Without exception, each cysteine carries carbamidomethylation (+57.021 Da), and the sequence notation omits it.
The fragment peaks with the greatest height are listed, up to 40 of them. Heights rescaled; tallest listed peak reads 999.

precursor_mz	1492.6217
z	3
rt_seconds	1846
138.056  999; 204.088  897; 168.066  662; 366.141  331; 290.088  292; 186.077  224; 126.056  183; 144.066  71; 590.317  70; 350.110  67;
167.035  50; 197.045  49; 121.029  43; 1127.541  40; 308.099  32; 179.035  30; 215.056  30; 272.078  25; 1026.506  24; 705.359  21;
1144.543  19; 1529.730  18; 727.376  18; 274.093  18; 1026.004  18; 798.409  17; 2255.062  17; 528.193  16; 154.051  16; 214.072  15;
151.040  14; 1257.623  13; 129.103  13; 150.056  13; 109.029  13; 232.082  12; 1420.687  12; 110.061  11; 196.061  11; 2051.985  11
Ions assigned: 590.317 = y6 | 727.376 = y7 | 798.409 = y8 | 1144.543 = y11 | 1257.623 = y12 | 1420.687 = y13 | 129.103 = y1-H2O | 138.056 = HexNAc fragment | 144.066 = HexNAc fragment | 168.066 = HexNAc-2H2O | 186.077 = HexNAc-H2O | 204.088 = HexNAc | 274.093 = NeuAc-H2O | 366.141 = HexHexNAc | 528.193 = Hex2HexNAc | 1026.004 = Y0(2+) | 1127.541 = Y1(2+) | 1026.506 = Y0(2+) 13C
Matches: {"SSLNQTYICSVAHPASSTK plus an N-glycan near 2425 Da; its composition is open": "fairly high"}
Precursor neutral mass: 4474.843 Da

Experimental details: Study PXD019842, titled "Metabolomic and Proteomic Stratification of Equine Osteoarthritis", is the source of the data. Species: Equus caballus. The sample: material: synovial fluid; extract: native (no depletion). Cleavage enzyme: trypsin. Analysis was carried out on Q Exactive.